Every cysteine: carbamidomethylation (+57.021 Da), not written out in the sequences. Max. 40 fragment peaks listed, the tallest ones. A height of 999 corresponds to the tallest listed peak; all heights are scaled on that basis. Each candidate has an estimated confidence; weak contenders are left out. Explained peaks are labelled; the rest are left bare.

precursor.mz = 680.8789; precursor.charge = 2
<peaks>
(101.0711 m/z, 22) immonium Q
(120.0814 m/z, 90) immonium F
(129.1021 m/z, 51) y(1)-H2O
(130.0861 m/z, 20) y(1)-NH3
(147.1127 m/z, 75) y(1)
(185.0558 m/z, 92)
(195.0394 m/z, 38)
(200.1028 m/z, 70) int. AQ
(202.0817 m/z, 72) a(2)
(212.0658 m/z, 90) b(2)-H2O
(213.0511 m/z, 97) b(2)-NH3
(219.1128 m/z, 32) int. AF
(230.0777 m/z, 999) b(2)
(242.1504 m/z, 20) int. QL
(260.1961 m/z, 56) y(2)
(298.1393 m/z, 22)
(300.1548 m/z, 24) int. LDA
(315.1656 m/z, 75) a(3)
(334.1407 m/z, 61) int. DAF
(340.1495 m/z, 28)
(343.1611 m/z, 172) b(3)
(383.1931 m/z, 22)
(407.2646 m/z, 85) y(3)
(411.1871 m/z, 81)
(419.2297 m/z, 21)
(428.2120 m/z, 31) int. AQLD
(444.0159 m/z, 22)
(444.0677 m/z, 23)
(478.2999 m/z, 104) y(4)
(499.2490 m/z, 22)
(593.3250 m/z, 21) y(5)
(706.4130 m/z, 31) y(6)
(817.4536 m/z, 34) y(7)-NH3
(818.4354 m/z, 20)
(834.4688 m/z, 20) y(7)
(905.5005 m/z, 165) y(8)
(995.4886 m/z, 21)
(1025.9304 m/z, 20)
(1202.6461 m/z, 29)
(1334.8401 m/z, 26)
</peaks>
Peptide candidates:
  DNLLAQLDAFIK - 99%
Modifications: none | Monoisotopic mass: 1359.7398 Da | Mass error: +2.5 ppm | Cleavages seen: 10 of 11 | From protein: V-type ATP synthase subunit E (atpE, A0A0B7GQ60) | Neutral mass: 1359.743 Da

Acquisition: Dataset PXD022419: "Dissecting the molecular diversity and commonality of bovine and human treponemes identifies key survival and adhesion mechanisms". Digestion: trypsin. Mass spectrometer used: Q Exactive.